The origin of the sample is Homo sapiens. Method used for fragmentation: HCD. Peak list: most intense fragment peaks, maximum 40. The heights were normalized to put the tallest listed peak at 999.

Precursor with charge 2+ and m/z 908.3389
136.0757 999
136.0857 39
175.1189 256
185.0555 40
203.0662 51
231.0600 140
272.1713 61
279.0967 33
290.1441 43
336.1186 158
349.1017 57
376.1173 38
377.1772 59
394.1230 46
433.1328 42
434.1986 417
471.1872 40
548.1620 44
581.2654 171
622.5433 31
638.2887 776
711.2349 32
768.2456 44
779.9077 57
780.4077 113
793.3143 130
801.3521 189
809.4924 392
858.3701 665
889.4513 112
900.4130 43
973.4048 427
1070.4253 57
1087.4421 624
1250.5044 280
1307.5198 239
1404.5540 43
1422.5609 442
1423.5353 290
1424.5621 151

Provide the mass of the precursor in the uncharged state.
1814.663 Da, calculated as (m/z − 1.00728) × 2.

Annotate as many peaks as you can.
175.1189: y1, 290.1441: y2, 377.1772: y3, 434.1986: y4, 581.2654: y5, 638.2887: y6, 801.3521: y7, 858.3701: y8, 973.4048: y9, 1087.4421: y10, 1250.5044: y11, 1307.5198: y12, 1422.5609: y13, 793.3143: y14^2+, 231.0600: b2, 394.1230: b3, 1070.4253: y10-17, 1404.5540: y13-18, 376.1173: b3-18, 548.1620: b5-18, 203.0662: a2, 279.0967: DY internal, 336.1186: YN[Deamidated]G internal, 136.0757: imm Y

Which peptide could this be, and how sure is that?
  DDYN[Deamidated]GYNDGYGFGSDR: 0.99